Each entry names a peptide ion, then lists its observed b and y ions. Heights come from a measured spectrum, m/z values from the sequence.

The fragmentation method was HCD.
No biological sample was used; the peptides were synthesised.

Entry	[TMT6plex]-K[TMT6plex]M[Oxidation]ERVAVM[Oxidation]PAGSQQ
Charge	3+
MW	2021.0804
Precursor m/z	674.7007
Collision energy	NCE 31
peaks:
147.076/10000 <y1>
275.135/2300 <y2>
362.167/1100 <y3>
419.188/700 <y4>
510.307/700 <b4(2+)>
587.278/3401 <y6>
595.360/1100 <b6(2+)>
644.894/2500 <b7(2+)>
718.412/9502 <b8(2+)>
802.457/5898 <b10(2+)>
830.968/6401 <b11(2+)>
874.484/8501 <b12(2+)>
938.513/5898 <b13(2+)>

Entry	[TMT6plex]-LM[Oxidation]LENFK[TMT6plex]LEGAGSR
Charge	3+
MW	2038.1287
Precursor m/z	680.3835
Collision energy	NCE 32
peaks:
175.119/6123 <y1>
262.151/408 <y2>
319.172/1021 <y3>
343.254/6123 <b1>
390.210/612 <y4>
447.231/10000 <y5>
490.290/1428 <b2>
523.811/1632 <y8(2+)>
576.274/2041 <y6>
597.346/2245 <y9(2+)>
603.374/612 <b3>
654.367/8164 <y10(2+)>
675.896/4285 <b7(2+)>
689.358/2856 <y7>
718.888/2245 <y11(2+)>
732.416/3062 <b4>
775.430/3062 <y12(2+)>
796.960/5103 <b9(2+)>
825.470/816 <b10(2+)>
846.459/816 <b5>
848.948/2245 <y13(2+)>
860.989/1428 <b11(2+)>
889.500/1021 <b12(2+)>
933.016/2654 <b13(2+)>
1046.616/612 <y8>
1307.727/408 <y10>
1436.770/204 <y11>

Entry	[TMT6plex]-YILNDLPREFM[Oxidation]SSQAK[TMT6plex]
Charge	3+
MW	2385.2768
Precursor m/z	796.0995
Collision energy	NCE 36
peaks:
376.276/2693 <y1>
393.234/3462 <b1>
447.313/1346 <y2>
506.318/2500 <b2>
575.371/769 <y3>
607.858/769 <b8(2+)>
619.402/1538 <b3>
662.403/1538 <y4>
672.380/577 <b9(2+)>
713.372/385 <y10(2+)>
733.445/769 <b4>
745.914/385 <b10(2+)>
749.435/1731 <y5>
769.914/2693 <y11(2+)>
827.427/192 <y12(2+)>
848.472/10000 <b5>
940.991/577 <y14(2+)>
961.556/2886 <b6>
997.533/577 <y15(2+)>

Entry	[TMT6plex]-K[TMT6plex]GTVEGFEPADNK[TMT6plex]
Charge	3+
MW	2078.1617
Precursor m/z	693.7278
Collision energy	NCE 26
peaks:
373.252/345 <b3(2+)>
376.276/690 <y1>
387.221/4138 <y5(2+)>
422.786/690 <b4(2+)>
487.308/2413 <b5(2+)>
490.319/2759 <y2>
515.818/1379 <b6(2+)>
589.353/2413 <b7(2+)>
605.346/1379 <y3>
653.874/10000 <b8(2+)>
676.383/1035 <y4>
702.400/690 <b9(2+)>
737.919/690 <b10(2+)>
773.435/6553 <y5>
795.432/2069 <b11(2+)>
902.478/690 <y6>
1106.568/690 <y8>
1177.698/345 <b7>
1306.741/1379 <b8>